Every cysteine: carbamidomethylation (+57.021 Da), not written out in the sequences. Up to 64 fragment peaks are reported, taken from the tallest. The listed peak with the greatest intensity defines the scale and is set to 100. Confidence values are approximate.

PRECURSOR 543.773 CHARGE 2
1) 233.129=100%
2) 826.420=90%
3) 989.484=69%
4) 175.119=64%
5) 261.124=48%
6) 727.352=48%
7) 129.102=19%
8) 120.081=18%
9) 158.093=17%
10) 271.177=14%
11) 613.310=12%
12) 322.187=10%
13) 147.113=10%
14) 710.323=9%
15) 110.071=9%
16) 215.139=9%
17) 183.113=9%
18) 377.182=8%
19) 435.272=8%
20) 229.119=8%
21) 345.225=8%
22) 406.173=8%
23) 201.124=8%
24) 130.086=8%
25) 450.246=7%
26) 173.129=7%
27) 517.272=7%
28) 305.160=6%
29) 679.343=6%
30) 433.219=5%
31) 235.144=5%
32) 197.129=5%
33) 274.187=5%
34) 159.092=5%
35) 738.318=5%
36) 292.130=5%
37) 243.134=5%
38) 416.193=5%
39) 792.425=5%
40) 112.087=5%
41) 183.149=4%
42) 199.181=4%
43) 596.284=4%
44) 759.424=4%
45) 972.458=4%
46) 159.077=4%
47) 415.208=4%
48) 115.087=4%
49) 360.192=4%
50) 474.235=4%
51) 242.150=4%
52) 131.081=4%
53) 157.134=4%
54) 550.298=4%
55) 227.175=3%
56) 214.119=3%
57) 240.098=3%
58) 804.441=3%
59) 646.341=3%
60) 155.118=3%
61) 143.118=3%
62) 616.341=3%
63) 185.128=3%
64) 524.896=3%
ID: PYVNYQFR (confidence 99%)
Bonds covered: 7 of 7
Protein match: Neurofascin (NFASC, O94856)
Location: 694-701
Fragment matches: {"y1 +R": 175.12, "y2 +F": 322.19, "y3 +Q": 450.25, "y4 +Y": 613.31, "y5 +N": 727.35, "y6 +V": 826.42, "y7 +Y": 989.48, "b2 +PY": 261.12, "b3 +V": 360.19, "b4 +N": 474.24, "y1-NH3": 158.09, "y2-NH3": 305.16, "y3-NH3": 433.22, "y4-NH3": 596.28, "y5-NH3": 710.32, "y7-NH3": 972.46, "a2": 233.13, "internal VN": 214.12, "internal YQ": 292.13, "internal YVN": 377.18, "internal NYQ": 406.17, "immonium R-NH3": 112.09, "immonium F": 120.08}

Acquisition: Taxonomy: Homo sapiens. Sample conditions: clinical group: histologically normal; time: adult; material: frontal cortex; extract: SDS-PAGE gel protein fractionation; method: gel fractionation, LTQ Orbitrap Elite; fraction: 05. Fragmentation technique: HCD.